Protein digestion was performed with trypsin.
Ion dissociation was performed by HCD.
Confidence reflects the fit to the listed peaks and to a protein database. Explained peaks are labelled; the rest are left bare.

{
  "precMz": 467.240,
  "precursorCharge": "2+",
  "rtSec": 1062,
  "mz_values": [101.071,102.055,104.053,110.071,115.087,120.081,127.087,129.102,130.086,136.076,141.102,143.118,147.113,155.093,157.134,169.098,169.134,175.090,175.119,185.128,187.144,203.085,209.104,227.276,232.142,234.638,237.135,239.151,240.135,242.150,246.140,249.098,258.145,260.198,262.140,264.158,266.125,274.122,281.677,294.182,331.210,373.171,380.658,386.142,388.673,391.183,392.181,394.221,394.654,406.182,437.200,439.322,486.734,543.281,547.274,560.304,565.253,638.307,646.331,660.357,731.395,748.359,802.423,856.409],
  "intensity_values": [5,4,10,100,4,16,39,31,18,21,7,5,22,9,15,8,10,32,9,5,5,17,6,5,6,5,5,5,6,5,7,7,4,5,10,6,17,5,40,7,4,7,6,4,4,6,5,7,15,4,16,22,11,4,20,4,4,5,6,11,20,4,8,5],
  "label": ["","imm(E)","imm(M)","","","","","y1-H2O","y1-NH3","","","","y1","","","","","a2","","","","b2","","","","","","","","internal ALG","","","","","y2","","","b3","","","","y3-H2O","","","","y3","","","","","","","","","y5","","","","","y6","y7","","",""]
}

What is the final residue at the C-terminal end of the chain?
Lysine (K)

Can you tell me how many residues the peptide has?
The peptide has 9 residues.

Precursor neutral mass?
In daltons, 932.465, from (m/z − 1.00728) × 2.

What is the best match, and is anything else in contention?
AMALGVEDK
Posterior probability: 0.99

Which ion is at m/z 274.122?
m/z: 274.122 | Ion: b3 | Description: the first 3 residues (AMA), charge 1+

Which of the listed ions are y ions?
y1, y2, y3, y5, y6 and y7.

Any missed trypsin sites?
None present.